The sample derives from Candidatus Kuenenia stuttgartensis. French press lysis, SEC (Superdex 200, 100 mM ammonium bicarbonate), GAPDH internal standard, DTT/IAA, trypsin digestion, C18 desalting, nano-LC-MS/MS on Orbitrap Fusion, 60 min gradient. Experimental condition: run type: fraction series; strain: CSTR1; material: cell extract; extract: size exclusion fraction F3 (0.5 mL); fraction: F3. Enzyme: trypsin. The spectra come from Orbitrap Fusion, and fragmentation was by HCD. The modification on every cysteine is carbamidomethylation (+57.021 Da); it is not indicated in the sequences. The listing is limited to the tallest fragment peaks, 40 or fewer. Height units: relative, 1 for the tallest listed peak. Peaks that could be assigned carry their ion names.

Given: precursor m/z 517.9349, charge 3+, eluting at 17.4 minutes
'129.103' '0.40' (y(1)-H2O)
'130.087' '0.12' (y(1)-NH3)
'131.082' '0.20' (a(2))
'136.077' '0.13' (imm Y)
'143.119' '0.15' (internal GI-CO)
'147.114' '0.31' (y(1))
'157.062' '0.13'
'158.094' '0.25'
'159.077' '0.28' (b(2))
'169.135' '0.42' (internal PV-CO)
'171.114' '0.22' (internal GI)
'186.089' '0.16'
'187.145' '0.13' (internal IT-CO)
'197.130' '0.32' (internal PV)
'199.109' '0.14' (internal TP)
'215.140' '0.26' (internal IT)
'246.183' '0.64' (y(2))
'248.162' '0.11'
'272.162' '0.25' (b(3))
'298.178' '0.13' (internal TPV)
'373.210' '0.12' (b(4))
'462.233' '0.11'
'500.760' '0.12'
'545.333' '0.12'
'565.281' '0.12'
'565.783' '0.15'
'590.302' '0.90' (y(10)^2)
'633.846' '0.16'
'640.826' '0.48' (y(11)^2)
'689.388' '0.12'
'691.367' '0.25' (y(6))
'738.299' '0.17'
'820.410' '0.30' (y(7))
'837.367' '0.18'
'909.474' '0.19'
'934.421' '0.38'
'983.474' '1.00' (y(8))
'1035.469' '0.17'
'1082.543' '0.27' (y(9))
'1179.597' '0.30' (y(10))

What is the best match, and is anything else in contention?
#1 TGITPVYESKDDVK: firm